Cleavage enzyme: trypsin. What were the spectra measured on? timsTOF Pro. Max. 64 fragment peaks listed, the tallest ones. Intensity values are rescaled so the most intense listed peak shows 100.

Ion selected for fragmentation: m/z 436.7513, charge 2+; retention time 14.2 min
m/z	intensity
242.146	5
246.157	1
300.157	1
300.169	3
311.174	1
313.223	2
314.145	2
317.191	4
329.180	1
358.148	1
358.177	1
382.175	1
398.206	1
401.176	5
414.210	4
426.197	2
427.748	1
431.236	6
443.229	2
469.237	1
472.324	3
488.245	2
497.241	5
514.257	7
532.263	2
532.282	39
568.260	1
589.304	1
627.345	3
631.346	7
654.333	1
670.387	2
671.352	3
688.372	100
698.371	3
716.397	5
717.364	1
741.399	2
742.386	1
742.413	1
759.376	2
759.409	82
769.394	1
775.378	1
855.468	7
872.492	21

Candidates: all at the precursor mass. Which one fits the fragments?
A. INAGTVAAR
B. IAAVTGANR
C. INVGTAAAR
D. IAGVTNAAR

D, sequence IAGVTNAAR. Count of matched b and y ions: 5 for A, 3 for B, 5 for C and 10 for D.

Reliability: 0.99
Fragment ions:
- y7, 688.37
- y8, 759.41
- y5, 532.28
- precursor, 872.49
- y6, 631.35
- y4, 431.24
- b3, 242.15
- y4-17, 414.21
- y3, 317.19
- y7-17, 671.35
- b7, 627.35
- b8, 698.37
- y3-17, 300.17
- a8, 670.39
- y8-18, 741.40
- y2, 246.16
- y8-17, 742.39
- precursor-18^2, 427.75
- internal-AGVT, 329.18
Another precursor seems to contribute: REDLIAR, charge 2, m/z 436.75; its peaks: b3 401.18, y4 472.32, b4 514.26, y6 716.40